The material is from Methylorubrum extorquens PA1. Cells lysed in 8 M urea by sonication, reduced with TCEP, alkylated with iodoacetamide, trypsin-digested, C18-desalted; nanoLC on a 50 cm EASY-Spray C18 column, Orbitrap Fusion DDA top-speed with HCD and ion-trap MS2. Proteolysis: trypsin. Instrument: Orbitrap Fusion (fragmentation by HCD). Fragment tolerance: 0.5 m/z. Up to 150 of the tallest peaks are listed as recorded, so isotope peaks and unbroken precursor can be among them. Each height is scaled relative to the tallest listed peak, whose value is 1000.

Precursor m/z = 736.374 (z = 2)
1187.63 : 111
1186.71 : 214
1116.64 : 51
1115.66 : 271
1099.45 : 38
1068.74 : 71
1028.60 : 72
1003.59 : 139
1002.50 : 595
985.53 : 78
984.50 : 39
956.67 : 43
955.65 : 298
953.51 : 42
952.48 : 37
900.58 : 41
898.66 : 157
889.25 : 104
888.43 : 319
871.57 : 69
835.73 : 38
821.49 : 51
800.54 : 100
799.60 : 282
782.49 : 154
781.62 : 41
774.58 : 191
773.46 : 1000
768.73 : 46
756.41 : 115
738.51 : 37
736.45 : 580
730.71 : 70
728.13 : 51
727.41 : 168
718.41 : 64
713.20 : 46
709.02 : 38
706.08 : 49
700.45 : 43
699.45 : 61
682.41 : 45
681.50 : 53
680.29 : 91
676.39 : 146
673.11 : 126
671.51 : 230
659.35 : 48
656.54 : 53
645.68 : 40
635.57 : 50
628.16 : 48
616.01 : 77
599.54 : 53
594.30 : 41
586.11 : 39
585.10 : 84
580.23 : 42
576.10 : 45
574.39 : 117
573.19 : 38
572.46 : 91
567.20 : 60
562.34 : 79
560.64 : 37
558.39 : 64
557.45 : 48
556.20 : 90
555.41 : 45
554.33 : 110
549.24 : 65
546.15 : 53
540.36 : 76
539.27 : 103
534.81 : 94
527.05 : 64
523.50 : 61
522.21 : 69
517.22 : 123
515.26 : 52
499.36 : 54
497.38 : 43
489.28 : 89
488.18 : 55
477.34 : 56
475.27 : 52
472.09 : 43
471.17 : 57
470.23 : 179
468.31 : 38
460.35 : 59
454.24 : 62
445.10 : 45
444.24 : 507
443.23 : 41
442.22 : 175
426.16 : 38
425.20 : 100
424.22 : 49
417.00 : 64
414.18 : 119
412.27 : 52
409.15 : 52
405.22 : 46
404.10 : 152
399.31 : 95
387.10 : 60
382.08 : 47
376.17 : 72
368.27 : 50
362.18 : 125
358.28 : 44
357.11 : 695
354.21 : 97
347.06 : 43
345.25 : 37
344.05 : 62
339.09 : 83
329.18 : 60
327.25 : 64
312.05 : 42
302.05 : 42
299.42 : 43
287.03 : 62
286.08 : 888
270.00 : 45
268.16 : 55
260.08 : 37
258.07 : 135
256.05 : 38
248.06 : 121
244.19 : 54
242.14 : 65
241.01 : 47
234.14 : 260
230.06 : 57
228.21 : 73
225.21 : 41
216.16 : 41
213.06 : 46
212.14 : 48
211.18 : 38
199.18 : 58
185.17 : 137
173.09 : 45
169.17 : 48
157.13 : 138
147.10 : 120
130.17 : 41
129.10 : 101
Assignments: y1 +K = 147.10, y2 +S = 234.14, y3 +Q = 362.18, y4 +L = 475.27, y5 +S = 562.34, y6 +N = 676.39, y7 +P = 773.46, y8 +D = 888.43, y9 +N = 1002.50, y10 +L = 1115.66, y11 +A = 1186.71, b2 +DG = 173.09, b3 +L = 286.08, b4 +A = 357.11, b5 +L = 470.23, y1-H2O = 129.10, y2-H2O = 216.16, y6-NH3 = 659.35, y7-NH3 = 756.41, y9-H2O = 984.50, b3-H2O = 268.16, b4-H2O = 339.09, b6-NH3 = 567.20, a3 = 258.07, a4 = 329.18, a5 = 442.22, precursor-H2O^2+ = 727.41, b4 isotope = 358.28, b5 isotope = 471.17, y7 isotope = 774.58, y8 isotope = 889.25, y9 isotope = 1003.59, y10 isotope = 1116.64, y11 isotope = 1187.63
Candidates:
1. DGLALNDPNSLQSK | very strong, 99%
Calculated mass: 1470.7314 Da; Intensity explained: 43%; Bonds covered: 12 of 13